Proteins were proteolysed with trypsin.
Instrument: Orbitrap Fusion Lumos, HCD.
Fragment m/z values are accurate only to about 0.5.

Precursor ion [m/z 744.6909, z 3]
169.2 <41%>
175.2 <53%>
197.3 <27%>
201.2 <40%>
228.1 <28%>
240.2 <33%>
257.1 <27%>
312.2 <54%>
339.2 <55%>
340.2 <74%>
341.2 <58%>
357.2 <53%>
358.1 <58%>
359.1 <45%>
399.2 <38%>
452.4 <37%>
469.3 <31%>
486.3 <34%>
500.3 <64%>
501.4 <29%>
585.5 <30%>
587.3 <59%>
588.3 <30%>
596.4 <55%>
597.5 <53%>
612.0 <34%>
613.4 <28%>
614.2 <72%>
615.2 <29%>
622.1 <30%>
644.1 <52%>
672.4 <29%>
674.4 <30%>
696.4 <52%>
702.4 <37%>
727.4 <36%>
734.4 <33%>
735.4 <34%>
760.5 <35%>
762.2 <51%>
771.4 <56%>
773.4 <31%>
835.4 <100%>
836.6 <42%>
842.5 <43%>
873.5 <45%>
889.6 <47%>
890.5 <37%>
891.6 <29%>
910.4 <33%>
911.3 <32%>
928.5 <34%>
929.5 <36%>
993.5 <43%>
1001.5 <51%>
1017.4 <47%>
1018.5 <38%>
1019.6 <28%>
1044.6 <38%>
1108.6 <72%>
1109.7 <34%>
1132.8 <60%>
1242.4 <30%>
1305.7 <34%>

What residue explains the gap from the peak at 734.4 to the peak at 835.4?
Observed 101.0, residue mass 101.0, matched to threonine (T).

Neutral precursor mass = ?
2231.051 Da, found by subtracting 1.00728 from the m/z and multiplying the difference by 3.

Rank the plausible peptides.
1) QQTQQVQSPVDSATM(+15.99)SPVER	99%

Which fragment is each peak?
175.2  y1 +R
500.3  y4 +PVE
587.3  y5 +S
734.4  y6 +M(+15.99)
835.4  y7 +T
993.5  y9 +SA
1108.6  y10 +D
696.4  y13++ +SPV
760.5  y14++ +Q
257.1  b2 +QQ
358.1  b3 +T
486.3  b4 +Q
614.2  b5 +Q
928.5  b8 +VQS
340.2  b3-H2O
910.4  b8-H2O
501.4  y4 isotope
588.3  y5 isotope
615.2  b5 isotope
836.6  y7 isotope
1109.7  y10 isotope